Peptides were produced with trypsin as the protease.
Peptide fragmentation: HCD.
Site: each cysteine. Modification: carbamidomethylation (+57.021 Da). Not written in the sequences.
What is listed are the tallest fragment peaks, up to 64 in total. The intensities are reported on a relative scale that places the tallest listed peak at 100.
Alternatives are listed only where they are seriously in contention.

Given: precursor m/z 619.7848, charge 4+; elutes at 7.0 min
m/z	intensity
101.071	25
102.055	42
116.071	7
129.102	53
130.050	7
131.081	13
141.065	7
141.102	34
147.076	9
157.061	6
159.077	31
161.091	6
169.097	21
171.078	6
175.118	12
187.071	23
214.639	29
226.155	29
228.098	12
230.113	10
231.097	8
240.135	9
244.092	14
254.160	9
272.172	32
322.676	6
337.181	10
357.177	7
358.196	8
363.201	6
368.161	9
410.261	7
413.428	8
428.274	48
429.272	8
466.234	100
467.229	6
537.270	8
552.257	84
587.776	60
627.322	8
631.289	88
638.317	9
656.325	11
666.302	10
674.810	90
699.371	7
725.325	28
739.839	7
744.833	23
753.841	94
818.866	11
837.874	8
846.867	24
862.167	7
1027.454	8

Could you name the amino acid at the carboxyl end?
It is arginine (R).

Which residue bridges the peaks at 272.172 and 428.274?
With a residue mass of 156.101, arginine (R) matches the gap of 156.102.

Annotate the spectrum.
Imm-Q 101.07 | Imm-E 102.06 | GT-CO internal 131.08 | GT-H2O internal 141.07 | a_2 141.10 | GT internal 159.08 | b_2 169.10 | y_1 175.12 | GE internal 187.07 | y_3++ 214.64 | PK internal 226.16 | TQ internal 230.11 | ET internal 231.10 | GEG internal 244.09 | y_2-H2O 254.16 | y_2 272.17 | y_5++ 322.68 | y_6++ 358.20 | y_3-H2O 410.26 | y_3 428.27 | y_8++ 466.23 | b_5-H2O 537.27 | y_10++ 552.26 | y_11++ 587.78 | y_5-NH3 627.32 | y_12++ 631.29 | b_6-H2O 638.32 | b_6 656.33 | y_13-NH3++ 666.30 | y_13++ 674.81 | y_14++ 725.33 | y_15-H2O++ 744.83 | y_15++ 753.84 | y_17-H2O++ 837.87 | y_17++ 846.87 | b_10 1027.45

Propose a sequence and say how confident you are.
1) APKEETQGEGTSSAGDSEATDRPR | 99%

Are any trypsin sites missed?
Total missed: 1 (after K3).

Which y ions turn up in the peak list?
y1, y2, y3, y5, y6, y8, y10, y11, y12, y13, y14, y15 and y17.